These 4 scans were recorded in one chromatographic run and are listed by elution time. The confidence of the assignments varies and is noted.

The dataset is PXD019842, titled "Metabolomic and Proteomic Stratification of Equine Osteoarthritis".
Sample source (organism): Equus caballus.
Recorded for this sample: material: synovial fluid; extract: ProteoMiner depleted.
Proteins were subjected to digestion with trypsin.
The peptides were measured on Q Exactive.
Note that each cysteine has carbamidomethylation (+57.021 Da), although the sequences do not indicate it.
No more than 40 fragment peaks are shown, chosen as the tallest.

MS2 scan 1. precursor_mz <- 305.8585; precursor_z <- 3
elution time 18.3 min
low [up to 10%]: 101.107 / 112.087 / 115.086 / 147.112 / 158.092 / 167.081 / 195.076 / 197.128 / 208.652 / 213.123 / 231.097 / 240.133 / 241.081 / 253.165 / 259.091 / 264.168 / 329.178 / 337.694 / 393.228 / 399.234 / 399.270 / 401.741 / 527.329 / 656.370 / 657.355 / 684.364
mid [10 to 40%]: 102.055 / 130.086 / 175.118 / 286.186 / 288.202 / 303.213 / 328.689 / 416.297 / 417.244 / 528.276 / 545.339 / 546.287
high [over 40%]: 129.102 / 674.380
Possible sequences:
1. LKEEIRK: good
Modified residues: none | Molecular formula: C40H74N12O12 | Bond coverage: 6 of 6
Marked peaks:
imm K: 101.107
imm E: 102.055
imm R-NH3: 112.087
y1-H2O: 129.102
y1-NH3: 130.086
y1: 147.112
y3++: 208.652
int EE-CO: 231.097
int EE-H2O: 241.081
int EE: 259.091
y4-H2O++: 264.168
y2-NH3: 286.186
y2: 303.213
y5-H2O++: 328.689
y5-NH3++: 329.178
y5++: 337.694
y6-NH3++: 393.228
int EIR: 399.234
y3-NH3: 399.270
y6++: 401.741
y3: 416.297
y4-H2O: 527.329
int EEIR: 528.276
y4: 545.339
y5-H2O: 656.370
y5-NH3: 657.355
y5: 674.380

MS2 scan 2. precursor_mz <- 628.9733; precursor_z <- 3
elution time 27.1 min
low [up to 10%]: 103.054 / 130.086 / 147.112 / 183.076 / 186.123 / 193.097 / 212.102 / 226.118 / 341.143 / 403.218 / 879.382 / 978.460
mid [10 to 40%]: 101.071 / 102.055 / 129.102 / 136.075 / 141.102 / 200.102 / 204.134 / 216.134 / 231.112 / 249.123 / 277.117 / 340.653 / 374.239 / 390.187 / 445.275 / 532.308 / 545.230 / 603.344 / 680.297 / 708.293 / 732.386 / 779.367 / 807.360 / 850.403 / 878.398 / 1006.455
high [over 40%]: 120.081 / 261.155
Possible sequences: unknown

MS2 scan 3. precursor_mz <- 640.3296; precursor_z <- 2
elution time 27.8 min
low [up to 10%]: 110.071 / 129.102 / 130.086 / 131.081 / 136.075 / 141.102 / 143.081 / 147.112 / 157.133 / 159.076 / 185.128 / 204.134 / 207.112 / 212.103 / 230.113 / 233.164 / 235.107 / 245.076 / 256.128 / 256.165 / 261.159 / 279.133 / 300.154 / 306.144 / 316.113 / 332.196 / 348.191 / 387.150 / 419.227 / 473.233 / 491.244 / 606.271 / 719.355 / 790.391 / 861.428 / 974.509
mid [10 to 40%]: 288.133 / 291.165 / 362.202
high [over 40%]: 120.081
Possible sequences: none found

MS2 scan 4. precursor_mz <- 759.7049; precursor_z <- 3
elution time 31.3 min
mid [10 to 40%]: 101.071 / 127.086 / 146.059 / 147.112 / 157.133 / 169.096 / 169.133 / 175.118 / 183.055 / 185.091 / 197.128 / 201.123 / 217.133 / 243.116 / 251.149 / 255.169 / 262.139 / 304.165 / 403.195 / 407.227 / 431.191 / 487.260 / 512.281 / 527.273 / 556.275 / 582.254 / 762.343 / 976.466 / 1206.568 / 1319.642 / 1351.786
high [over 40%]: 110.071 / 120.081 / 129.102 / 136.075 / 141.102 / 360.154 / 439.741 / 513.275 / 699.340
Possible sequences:
1. W(diox)LAPFDPVLTETDTFHLDK: tentative
Marked peaks:
imm H: 110.071
imm F: 120.081
y1-H2O: 129.102
y1: 147.112
y2: 262.139
a2: 304.165
int PFD: 360.154
b3: 403.195
int APFD: 431.191
y4: 512.281
int PFDPV: 556.275
b6: 762.343
y8: 976.466
y10: 1206.568
y11: 1319.642